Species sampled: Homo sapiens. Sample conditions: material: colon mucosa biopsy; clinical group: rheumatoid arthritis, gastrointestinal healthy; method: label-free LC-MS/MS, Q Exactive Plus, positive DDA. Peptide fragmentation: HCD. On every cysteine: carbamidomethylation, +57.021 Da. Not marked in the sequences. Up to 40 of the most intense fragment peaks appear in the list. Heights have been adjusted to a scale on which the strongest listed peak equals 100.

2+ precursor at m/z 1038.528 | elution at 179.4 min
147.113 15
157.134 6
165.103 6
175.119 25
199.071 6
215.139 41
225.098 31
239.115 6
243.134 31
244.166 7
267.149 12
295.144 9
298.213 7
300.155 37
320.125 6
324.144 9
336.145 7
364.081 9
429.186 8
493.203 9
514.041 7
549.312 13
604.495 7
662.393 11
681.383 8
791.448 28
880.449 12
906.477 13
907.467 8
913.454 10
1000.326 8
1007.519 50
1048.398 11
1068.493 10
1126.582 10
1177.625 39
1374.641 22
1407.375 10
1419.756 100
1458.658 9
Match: (ac)-ELESRLEGLTDEINFLR, probability 90%
PTMs: acetylation on the N-terminus; Elemental formula: C90H146N24O32; Intensity explained: 58%; Protein match: Keratin, type II cytoskeletal 8 (KRT8, P05787); Species: Homo sapiens; Order taken from the database: E1-R5, L6-E7, G8-L9, N14-L16
Annotation: 175.119 y1, 549.312 y4, 662.393 y5, 791.448 y6, 906.477 y7, 1007.519 y8, 1177.625 y10, 1419.756 y12, 215.139 int(LT), 243.134 int(LE), 300.155 int(LEG)